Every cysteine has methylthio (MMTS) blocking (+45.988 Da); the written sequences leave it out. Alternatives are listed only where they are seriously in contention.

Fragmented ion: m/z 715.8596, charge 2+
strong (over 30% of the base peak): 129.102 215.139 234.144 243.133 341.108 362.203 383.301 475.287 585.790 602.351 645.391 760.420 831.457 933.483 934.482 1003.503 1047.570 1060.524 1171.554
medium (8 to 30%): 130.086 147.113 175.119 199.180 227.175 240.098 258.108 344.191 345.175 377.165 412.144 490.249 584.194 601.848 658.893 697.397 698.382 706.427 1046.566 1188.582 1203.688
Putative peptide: IEQGGDAN[Deamidated]GLLQSK (99%)
Mods: deamidation on N8; Calculated monoisotopic mass: 1429.7049 Da; Precursor mass error: -0.2 ppm; Matched intensity: 63%; Cleavages seen: 10 of 13; Measured neutral mass: 1429.705 Da; Residues whose order the peaks leave open: I1-E2, G5-D6, G9-L10
Ion assignments: {"y1": 147.113, "y2": 234.144, "y3": 362.203, "y4": 475.287, "y6": 645.391, "y7": 760.420, "y8": 831.457, "y10": 1003.503, "y11": 1060.524, "y12": 1188.582, "b2": 243.133, "y1-H2O": 129.102, "y1-NH3": 130.086, "y3-H2O": 344.191, "y3-NH3": 345.175, "y12-NH3": 1171.554, "y12-H2O²⁺": 585.790, "a2": 215.139, "internal LL-CO": 199.180, "internal LL": 227.175, "internal EQ-H2O": 240.098, "internal EQ": 258.108}

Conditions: Sample species: Marchantia polymorpha. Digestion: trypsin. Instrument: Orbitrap Exploris 480; fragmentation: HCD.